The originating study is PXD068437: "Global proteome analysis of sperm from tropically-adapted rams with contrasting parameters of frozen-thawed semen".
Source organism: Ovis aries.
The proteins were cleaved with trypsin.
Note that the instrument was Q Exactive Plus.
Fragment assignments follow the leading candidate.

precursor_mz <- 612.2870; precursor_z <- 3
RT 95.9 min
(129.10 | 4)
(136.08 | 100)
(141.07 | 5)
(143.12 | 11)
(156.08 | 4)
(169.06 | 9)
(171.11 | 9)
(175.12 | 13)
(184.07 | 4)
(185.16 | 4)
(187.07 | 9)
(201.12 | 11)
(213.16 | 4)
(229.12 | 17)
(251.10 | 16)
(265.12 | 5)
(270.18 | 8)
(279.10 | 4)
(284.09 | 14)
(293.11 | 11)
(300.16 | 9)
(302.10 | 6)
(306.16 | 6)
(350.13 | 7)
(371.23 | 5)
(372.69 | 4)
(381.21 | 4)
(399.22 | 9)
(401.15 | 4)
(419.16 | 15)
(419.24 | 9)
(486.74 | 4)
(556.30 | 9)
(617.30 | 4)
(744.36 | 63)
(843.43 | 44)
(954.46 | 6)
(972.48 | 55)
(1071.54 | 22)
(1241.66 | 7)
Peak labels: y1 +R 175.12 | y2 +M 306.16 | y3 +L 419.24 | y4 +H 556.30 | y6 +MG 744.36 | y6^2+ 372.69 | y7 +V 843.43 | y8 +E 972.48 | y8^2+ 486.74 | y9 +V 1071.54 | y11 +GL 1241.66 | b2 +EG 187.07 | b3 +D 302.10 | y8-18 954.46 | b2-18 169.06 | b3-18 284.09 | int GL-28 143.12 | int GL 171.11 | int LV-28 185.16 | int VE-28 201.12 | int LV 213.16 | int VE 229.12 | int DY-28 251.10 | int YE-28 265.12 | int GLV 270.18 | int DY 279.10 | int YE 293.11 | int EGL 300.16 | int YEG 350.13 | int EGLV 399.22 | imm Y 136.08
Call: EGDYEGLVEVMGHLMR (prob. 99%)
Chemical formula: C78H123N21O26S2
Theoretical neutral mass: 1833.8390 Da
Mass error: +0.1 ppm
Share of listed intensity explained: 91%
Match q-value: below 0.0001
Measured neutral mass: 1833.839 Da
Stretches of unproven order: E1-G2, Y4-E5, G6-L7, M11-G12